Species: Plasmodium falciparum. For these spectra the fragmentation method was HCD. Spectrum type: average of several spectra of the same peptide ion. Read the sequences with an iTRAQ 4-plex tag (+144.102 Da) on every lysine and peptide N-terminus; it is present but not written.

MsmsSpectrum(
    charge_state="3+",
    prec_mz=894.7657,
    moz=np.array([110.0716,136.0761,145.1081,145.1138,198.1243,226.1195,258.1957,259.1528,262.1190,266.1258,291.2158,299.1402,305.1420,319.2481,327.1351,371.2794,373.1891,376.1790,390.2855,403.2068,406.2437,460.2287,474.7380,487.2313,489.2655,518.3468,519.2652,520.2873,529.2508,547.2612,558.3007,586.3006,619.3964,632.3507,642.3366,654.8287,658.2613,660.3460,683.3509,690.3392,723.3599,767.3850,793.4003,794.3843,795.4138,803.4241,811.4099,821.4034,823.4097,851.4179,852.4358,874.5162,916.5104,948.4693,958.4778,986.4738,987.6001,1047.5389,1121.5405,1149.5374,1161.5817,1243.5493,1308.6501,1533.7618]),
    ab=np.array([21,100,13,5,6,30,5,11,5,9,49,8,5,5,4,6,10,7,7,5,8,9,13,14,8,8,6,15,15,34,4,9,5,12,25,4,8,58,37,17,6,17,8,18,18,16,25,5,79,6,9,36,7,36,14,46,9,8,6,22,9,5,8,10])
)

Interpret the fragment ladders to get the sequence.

With m/z 894.7657 and charge 3+, the precursor has a neutral mass of 2681.275 Da.

Series: y; read from: C-terminus; start: water plus a proton (19.018):
y1 291.2158: +272.1980 = K(+144.10)
y2 406.2437: +115.0279 = D
y3 520.2873: +114.0436 = N
y4 683.3509: +163.0636 = Y
y5 811.4099: +128.0590 = Q
y6 948.4693: +137.0594 = H
y7 1047.5389: +99.0696 = V
y8 1161.5817: +114.0428 = N
y9 1308.6501: +147.0684 = F
y11 1533.7618: +225.1117 = perhaps P + Q (order unknown)
Mass difference, last y ion to MH+: 1148.52 = a gap, left open

Take a proton (1.007) as the start and read the b series from the N-terminus:
b1 259.1528: +258.1455 = N with the terminal +144.10
b3 403.2068: +144.0540 = perhaps G + S (order unknown)
b4 460.2287: +57.0219 = G
b5 547.2612: +87.0325 = S
b6 660.3460: +113.0848 = L/I
b7 823.4097: +163.0637 = Y
b8 986.4738: +163.0641 = Y
b9 1149.5374: +163.0636 = Y

From these steps alone: N[144.0540 Da]GSLYYY[225.1117 Da]FNVHQYNDK. L is written for L/I.

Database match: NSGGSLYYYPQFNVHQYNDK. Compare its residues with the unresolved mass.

SG accounts for the 144.0540 gap (calc. 144.053).
PQ accounts for the 225.1117 gap (calc. 225.111).
Calculated mass 2681.275 Da; observed 2681.275 Da.

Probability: 0.99
Peak identities:
imm(H) 110.0716
imm(Y) 136.0761
intact tag 145.1081
internal-PQ-CO 198.1243
internal-PQ 226.1195
b1 259.1528
internal-FN 262.1190
internal-HQ 266.1258
y1 291.2158
internal-YY-CO 299.1402
internal-YY 327.1351
internal-PQF 373.1891
b3 403.2068
y2 406.2437
b4 460.2287
y6^2 474.7380
internal-PQFN 487.2313
a5 519.2652
y3 520.2873
b5-H2O 529.2508
b5 547.2612
internal-PQFNV 586.3006
a6 632.3507
b6-H2O 642.3366
y9^2 654.8287
b6 660.3460
y4 683.3509
internal-PQFNVH 723.3599
y11^2 767.3850
y5-H2O 793.4003
y5-NH3 794.3843
a7 795.4138
y5 811.4099
b7 823.4097
y6 948.4693
a8 958.4778
b8 986.4738
y7 1047.5389
a9 1121.5405
b9 1149.5374
y8 1161.5817
y9 1308.6501
y11 1533.7618